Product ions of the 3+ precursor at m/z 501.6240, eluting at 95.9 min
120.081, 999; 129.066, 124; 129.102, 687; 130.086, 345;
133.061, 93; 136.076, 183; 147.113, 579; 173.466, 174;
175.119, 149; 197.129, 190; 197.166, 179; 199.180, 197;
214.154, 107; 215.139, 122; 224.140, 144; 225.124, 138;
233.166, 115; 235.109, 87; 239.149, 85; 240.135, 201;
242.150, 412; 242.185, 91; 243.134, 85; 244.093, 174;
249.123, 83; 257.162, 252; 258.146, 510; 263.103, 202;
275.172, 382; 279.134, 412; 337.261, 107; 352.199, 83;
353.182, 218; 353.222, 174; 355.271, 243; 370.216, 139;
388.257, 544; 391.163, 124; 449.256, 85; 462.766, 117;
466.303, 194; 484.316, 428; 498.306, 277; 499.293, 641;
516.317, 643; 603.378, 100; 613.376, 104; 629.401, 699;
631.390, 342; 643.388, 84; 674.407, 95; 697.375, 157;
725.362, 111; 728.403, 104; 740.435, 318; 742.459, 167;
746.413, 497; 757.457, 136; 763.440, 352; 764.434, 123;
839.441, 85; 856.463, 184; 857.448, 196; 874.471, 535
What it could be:
#1 KLLEFDQLQLQK | secure
Mods: none
Chemical formula: C69H115N17O20
Error: -0.2 ppm
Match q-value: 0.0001
Source protein: Synaptojanin-2 (SYNJ2, O15056)
Protein positions: 749-760
Measured neutral mass: 1501.850 Da
Residues the ladder does not order: K1-L2
Assigned peaks: 120.08 = imm F, 129.10 = y1-H2O, 130.09 = y1-NH3, 147.11 = y1, 214.15 = int. QL-CO, 215.14 = int. LE-CO, 225.12 = int. LE-H2O, 235.11 = int. FD-CO, 242.15 = int. QL, 242.19 = b2, 243.13 = int. LE, 244.09 = int. DQ, 257.16 = y2-H2O, 258.15 = y2-NH3, 263.10 = int. FD, 275.17 = y2, 337.26 = b3-H2O, 355.27 = b3, 388.26 = y3, 391.16 = int. FDQ, 466.30 = b4-H2O, 484.32 = b4, 498.31 = y4-H2O, 499.29 = y4-NH3, 516.32 = y4, 613.38 = b5-H2O, 629.40 = y5, 631.39 = b5, 728.40 = b6-H2O, 740.44 = y6-NH3, 746.41 = b6, 757.46 = y6, 856.46 = b7-H2O, 857.45 = b7-NH3, 874.47 = b7

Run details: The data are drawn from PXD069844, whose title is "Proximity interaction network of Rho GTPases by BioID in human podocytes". The sample analysed here came from Homo sapiens. Cleaved with trypsin. Spectra from Orbitrap Fusion.